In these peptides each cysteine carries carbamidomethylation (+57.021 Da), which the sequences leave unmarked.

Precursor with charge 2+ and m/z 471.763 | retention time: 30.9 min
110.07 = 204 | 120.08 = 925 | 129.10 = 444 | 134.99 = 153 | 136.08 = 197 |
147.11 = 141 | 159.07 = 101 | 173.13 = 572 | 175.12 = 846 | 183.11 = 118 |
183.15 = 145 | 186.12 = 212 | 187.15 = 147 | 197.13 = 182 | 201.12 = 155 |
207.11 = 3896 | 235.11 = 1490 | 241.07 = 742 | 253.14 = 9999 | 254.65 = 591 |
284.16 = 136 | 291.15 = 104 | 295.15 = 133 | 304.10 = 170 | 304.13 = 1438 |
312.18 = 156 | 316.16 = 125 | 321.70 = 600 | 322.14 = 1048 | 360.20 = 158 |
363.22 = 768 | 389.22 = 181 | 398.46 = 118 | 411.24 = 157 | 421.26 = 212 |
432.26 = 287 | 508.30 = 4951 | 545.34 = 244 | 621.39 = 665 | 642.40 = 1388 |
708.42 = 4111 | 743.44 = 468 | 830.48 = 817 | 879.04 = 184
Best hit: SFSLPVHR
Confidence: 99%
Elemental formula: C43H67N13O11 | Calculated mass: 941.5083 Da | Source protein: Uncharacterized protein C3orf62 (C3orf62, Q6ZUJ4) | Organism: Homo sapiens
Labelled peaks:
110.07: immonium H
120.08: immonium F
173.13: SL-CO internal
175.12: y1
183.11: SL-H2O internal
197.13: PV internal
201.12: SL internal
207.11: a2
235.11: b2
254.65: y4 2+
295.15: y2-NH3
304.13: b3-H2O
312.18: y2
322.14: b3
411.24: y3
508.30: y4
621.39: y5
708.42: y6

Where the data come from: The origin of the sample is Homo sapiens. Fragmentation: HCD.